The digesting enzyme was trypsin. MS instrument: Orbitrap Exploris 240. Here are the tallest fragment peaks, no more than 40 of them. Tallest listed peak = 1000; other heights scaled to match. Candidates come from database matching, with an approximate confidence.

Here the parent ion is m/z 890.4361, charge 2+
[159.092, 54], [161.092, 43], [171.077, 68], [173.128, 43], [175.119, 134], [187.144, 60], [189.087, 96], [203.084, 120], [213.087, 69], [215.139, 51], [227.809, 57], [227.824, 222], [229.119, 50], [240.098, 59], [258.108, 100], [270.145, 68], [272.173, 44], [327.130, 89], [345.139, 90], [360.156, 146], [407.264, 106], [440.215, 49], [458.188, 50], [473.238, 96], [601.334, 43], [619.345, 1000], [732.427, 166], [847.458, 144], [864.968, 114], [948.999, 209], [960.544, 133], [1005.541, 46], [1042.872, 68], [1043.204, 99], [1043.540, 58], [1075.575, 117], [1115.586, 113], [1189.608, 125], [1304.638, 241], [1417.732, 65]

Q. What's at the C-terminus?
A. Lysine, i.e. K.

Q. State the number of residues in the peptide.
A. 16 residues in total.

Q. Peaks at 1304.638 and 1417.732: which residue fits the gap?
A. Here the gap is 113.094, a match for leucine or isoleucine (L/I) with its residue mass of 113.084.

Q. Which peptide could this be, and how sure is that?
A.
1. STSSLDNDLDIPDFLK - firm

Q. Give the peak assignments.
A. y5 619.35; y11 1304.64; y6 732.43; int PDF 360.16; y7 847.46; y8 960.54; y10 1189.61; y9 1075.58; y3 407.26; b3-H2O 258.11; b2 189.09; int IPDF 473.24; b4-H2O 345.14; int PD 213.09; b2-H2O 171.08; y12 1417.73; int LD 229.12; int LDND 458.19; a2 161.09; y5-H2O 601.33

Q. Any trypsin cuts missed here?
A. No, none.

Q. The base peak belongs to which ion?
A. That's y5 at m/z 619.345, in other words the last 5 residues (PDFLK), charge 1+.

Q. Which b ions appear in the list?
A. b2.